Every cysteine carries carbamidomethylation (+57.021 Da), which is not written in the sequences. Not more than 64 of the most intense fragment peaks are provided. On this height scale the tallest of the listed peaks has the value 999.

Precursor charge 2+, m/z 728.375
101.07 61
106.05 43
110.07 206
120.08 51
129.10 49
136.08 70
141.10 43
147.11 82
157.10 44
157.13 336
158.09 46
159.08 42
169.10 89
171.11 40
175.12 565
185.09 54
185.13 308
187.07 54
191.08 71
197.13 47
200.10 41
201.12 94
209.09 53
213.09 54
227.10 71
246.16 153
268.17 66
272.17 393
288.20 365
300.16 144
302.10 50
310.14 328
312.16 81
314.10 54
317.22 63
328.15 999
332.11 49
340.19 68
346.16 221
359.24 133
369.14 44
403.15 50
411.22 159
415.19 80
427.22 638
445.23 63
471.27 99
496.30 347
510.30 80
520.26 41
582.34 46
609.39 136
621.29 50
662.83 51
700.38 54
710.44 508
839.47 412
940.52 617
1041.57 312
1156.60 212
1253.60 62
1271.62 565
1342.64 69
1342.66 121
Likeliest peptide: LADDTTETIHLAR
Confidence in the match: confident, 99%
Alternatives: -
Mods: none
Monoisotopic mass: 1454.7365 Da
Intensity explained: 53%
Backbone bonds with an ion: 12 of 12
Protein match: Acetate operon repressor (iclR4, A0ABY3Z9E7)
Protein positions: 99-111
Protein's organism: Streptomyces rimosus
Neutral mass: 1454.735 Da
Interpreted peaks: 110.07: immonium H, 157.13: a2, 158.09: y1-NH3, 159.08: AD-CO internal, 175.12: y1, 185.13: b2, 187.07: AD internal, 246.16: y2, 300.16: b3, 302.10: ADD internal, 314.10: DDT-H2O internal, 332.11: DDT internal, 359.24: y3, 403.15: ADDT internal, 415.19: b4, 445.23: TETI internal, 496.30: y4, 609.39: y5, 662.83: y12-H2O++, 710.44: y6, 839.47: y7, 940.52: y8, 1041.57: y9, 1156.60: y10, 1271.62: y11, 1342.66: y12

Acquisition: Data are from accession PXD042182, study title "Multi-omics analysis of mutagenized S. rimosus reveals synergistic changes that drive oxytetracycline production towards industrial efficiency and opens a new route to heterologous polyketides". The sample under study is from Streptomyces rimosus subsp. rimosus. Sample details: material: cells. The sample was digested using trypsin. The instrument in this experiment was Q Exactive HF. These are deconvoluted peaks, so an ion of higher charge, the precursor included, can appear at its 1+ m/z.